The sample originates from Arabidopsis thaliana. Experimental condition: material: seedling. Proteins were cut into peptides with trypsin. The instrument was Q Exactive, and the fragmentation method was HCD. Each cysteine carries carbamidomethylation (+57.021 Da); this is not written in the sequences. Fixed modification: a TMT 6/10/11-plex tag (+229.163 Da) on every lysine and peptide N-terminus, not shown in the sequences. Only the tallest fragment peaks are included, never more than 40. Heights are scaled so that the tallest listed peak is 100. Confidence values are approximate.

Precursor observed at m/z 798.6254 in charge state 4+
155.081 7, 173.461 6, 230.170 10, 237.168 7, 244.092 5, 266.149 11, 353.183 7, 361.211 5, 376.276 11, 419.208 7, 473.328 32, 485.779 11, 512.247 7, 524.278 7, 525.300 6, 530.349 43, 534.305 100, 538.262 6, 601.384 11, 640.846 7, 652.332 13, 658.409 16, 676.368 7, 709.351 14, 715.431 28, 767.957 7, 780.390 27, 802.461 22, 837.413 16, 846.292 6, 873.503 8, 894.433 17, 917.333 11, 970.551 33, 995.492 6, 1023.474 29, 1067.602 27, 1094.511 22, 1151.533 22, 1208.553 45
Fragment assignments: 376.276 y1 +K, 473.328 y2 +P, 237.168 y2(2+), 530.349 y3 +G, 601.384 y4 +A, 658.409 y5 +G, 715.431 y6 +G, 802.461 y7 +S, 873.503 y8 +A, 970.551 y9 +P, 485.779 y9(2+), 1067.602 y10 +P, 534.305 y10(2+), 361.211 b1 +M, 524.278 b2 +Y, 652.332 b3 +Q, 709.351 b4 +G, 780.390 b5 +A, 837.413 b6 +G, 894.433 b7 +G, 1023.474 b8 +E, 1094.511 b9 +A, 1151.533 b10 +G, 1208.553 b11 +G, 525.300 y10-H2O(2+), 155.081 internal GP, 244.092 internal GGE, 266.149 internal APP, 353.183 internal PPAS, 230.170 whole tag
Likeliest peptide: MYQGAGGEAGGPGASGMDDDAPPASGGAGPK (0.99)
Elemental formula: C127[13C]8H209N35[15N]2O48S2
Error: +0.7 ppm
Explained intensity: 90%
Cleavages seen: 21 of 30